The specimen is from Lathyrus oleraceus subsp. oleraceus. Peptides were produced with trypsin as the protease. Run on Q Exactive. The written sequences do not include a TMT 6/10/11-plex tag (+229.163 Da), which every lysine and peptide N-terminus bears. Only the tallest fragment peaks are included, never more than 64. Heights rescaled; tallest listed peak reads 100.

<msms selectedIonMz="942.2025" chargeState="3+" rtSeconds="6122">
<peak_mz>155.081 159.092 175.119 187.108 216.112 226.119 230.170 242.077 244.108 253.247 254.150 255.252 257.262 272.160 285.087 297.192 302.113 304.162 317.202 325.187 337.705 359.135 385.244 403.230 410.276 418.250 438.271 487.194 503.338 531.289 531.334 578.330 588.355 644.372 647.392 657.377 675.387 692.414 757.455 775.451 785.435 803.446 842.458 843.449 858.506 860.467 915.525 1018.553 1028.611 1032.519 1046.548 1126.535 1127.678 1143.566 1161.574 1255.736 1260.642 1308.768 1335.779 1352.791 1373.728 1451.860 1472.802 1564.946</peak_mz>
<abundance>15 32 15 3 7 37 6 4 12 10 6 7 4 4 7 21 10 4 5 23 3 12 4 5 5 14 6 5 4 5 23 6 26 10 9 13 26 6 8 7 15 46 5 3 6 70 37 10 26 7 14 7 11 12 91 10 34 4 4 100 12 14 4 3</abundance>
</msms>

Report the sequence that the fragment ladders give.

The precursor has m/z 942.2025 and charge 3+, which gives a neutral mass of 2823.586 Da.

Start at 19.018 (water plus a proton) and follow the y series from the C-terminus:
y1 175.119: +156.101 = R
y2 304.162: +129.043 = E
y3 403.230: +99.068 = V
y4 531.289: +128.059 = Q
y5 644.372: +113.083 = L/I
y6 757.455: +113.083 = L/I
y7 858.506: +101.051 = T
y8 915.525: +57.019 = G
y9 1028.611: +113.086 = L/I
y10 1127.678: +99.067 = V
y ion 1255.736: +128.058 = a mass that would fit Q, or A + G
y ion 1352.791: +97.055 = P
y ion 1451.860: +99.069 = V
y ion 1564.946: +113.086 = L/I
The gap from the last y ion to the whole peptide (MH+) is 1259.65, which corresponds to an unresolved gap

The b ladder begins at 1.007 (a proton) and is read from the N-terminus:
b1 317.202: +316.195 = S with the terminal +229.16
b2 418.250: +101.048 = T
b3 531.334: +113.084 = L/I
b4 588.355: +57.021 = G
b5 675.387: +87.032 = S
b6 803.446: +128.059 = Q
b7 860.467: +57.021 = G
b8 1046.548: +186.081 = W
b9 1161.574: +115.026 = D
b10 1260.642: +99.068 = V
b11 1373.728: +113.086 = L/I
b12 1472.802: +99.074 = V

Together the steps give STLGSQGWDVLVP<gap 128.058>VLGTLLQVER, with each open stretch written as its mass. Read L as L or I.

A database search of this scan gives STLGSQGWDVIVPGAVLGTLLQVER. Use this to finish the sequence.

128.058: GA, 128.059 by calculation
Peptide mass: 2823.570 Da (calculated).

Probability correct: 99%
Fragment ions: internal PG = 155.081; imm. W = 159.092; y1 = 175.119; internal GW-CO = 216.112; internal PGA = 226.119; intact tag = 230.170; internal GW = 244.108; internal VPG = 254.150; internal TLG = 272.160; internal WD = 302.113; y2 = 304.162; b1 = 317.202; internal VPGA = 325.187; internal GWD = 359.135; internal LGTL = 385.244; y3 = 403.230; b2 = 418.250; internal PGAVL = 438.271; internal QGWD = 487.194; a3 = 503.338; y4 = 531.289; b3 = 531.334; b4 = 588.355; y5 = 644.372; a5 = 647.392; b5-H2O = 657.377; b5 = 675.387; y6 = 757.455; a6 = 775.451; b6-H2O = 785.435; b6 = 803.446; b7-H2O = 842.458; y7 = 858.506; b7 = 860.467; y8 = 915.525; a8 = 1018.553; y9 = 1028.611; b8 = 1046.548; y10 = 1127.678; b9-H2O = 1143.566; b9 = 1161.574; y12 = 1255.736; b10 = 1260.642; y13 = 1352.791; b11 = 1373.728; y14 = 1451.860; b12 = 1472.802; y15 = 1564.946